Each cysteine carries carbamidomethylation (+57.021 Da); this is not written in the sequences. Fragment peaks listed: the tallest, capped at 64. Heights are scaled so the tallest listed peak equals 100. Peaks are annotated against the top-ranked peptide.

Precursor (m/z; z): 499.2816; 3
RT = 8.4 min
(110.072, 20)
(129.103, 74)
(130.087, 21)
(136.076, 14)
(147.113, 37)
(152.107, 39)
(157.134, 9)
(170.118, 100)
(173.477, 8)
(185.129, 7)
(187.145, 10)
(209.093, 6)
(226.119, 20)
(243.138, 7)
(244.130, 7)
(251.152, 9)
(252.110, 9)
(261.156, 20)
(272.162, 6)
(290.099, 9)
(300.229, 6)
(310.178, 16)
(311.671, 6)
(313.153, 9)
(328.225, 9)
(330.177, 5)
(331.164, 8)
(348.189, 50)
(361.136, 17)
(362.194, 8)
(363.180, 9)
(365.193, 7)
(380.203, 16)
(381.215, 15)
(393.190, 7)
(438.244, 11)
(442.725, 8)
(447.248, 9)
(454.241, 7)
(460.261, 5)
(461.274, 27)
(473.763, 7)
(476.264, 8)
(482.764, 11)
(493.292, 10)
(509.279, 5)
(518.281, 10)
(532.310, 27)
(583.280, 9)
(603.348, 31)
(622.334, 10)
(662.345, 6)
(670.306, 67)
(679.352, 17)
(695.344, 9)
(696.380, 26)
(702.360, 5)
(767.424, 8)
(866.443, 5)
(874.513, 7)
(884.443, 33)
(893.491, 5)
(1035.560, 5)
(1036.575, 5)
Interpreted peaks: 129.103 = y1-H2O, 348.189 = y3, 147.113 = y1, 603.348 = y6, 532.310 = y5, 461.274 = y4, 130.087 = y1-NH3, 261.156 = y2, 110.072 = Imm-H, 226.119 = b2-NH3, 679.352 = b6, 380.203 = b3, 482.764 = b8++, 438.244 = b7-H2O++, 518.281 = b9++, 622.334 = b5, 493.292 = b4, 251.152 = HL internal, 363.180 = b3-NH3, 447.248 = b7++, 252.110 = NH internal, 157.134 = AI-CO internal, 331.164 = y3-NH3, 476.264 = b4-NH3, 362.194 = b3-H2O, 244.130 = y2-NH3, 874.513 = y8, 473.763 = b8-H2O++, 365.193 = NHL internal, 185.129 = AI internal, 272.162 = GK(+86.04) internal, 311.671 = b5++, 509.279 = b9-H2O++, 1035.560 = b9, 893.491 = b7, 330.177 = y3-H2O
Sequences that fit:
1. KNHLEGK(+86.04)AAISNK [90%]
Modifications: hydroxyisobutyrylation on K7 | Monoisotopic mass: 1494.8154 Da | Matched intensity: 54% | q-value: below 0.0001 | Protein match: Bifunctional phosphoribosylaminoimidazole carboxylase/phosphoribosylaminoimidazole succinocarboxamide synthetase (Paics, Q9DCL9) | Protein positions: 47-59 | Organism: Mus musculus | Precursor neutral mass: 1494.823 Da

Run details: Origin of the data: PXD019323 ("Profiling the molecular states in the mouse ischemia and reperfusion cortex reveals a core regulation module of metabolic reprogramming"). Taxonomy: Mus musculus. The protease used was trypsin. Fragmentation: HCD; instrument: Q Exactive Plus.